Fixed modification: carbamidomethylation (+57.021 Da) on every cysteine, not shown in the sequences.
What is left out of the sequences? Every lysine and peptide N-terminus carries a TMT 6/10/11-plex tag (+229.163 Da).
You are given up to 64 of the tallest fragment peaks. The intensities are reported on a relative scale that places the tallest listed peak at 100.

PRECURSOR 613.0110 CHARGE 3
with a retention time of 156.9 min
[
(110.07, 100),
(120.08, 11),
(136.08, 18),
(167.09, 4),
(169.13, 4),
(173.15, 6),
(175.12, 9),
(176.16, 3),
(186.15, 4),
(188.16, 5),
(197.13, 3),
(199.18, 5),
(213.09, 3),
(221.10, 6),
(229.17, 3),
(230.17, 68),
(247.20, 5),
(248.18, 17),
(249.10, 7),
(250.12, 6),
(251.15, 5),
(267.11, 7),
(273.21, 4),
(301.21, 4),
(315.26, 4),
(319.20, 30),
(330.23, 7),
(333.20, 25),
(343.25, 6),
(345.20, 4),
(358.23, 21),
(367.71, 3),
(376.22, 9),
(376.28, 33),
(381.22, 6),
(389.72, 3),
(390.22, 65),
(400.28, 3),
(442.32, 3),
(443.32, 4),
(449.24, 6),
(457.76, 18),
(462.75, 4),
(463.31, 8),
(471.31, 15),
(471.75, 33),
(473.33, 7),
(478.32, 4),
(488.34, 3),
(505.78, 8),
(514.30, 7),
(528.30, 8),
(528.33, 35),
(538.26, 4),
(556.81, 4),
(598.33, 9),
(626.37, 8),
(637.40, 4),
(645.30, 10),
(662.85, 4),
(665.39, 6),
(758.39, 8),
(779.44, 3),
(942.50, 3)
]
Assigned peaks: 358.23 b1, 471.31 b2, 528.33 b3, 665.39 b4, 333.20 b4(2+), 779.44 b5, 390.22 b5(2+), 942.50 b6, 471.75 b6(2+), 528.30 b7(2+), 556.81 b8(2+), 381.22 b5-H2O(2+), 462.75 b6-H2O(2+), 598.33 b9-H2O(2+), 662.85 b10-H2O(2+), 330.23 a1, 443.32 a2, 637.40 a4, 249.10 internal EH-H2O, 251.15 internal HL, 267.11 internal EH, 110.07 H immonium, 136.08 Y immonium, 230.17 tag ion
Possible sequences:
1. QLGHNYIGTEHLLL, secure
Mods: only the fixed ones | Calculated mass: 1836.0097 Da | Error: +0.8 ppm | Explained intensity: 61% | Bonds covered: 8 of 13 | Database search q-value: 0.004 | Precursor neutral mass: 1836.011 Da

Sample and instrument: The biological material was derived from Emiliania huxleyi. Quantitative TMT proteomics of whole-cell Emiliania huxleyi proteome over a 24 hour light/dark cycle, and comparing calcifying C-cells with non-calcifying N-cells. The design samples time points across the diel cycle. The peptides come from proteins digested with trypsin. Instrument and fragmentation method: Q Exactive HF, HCD.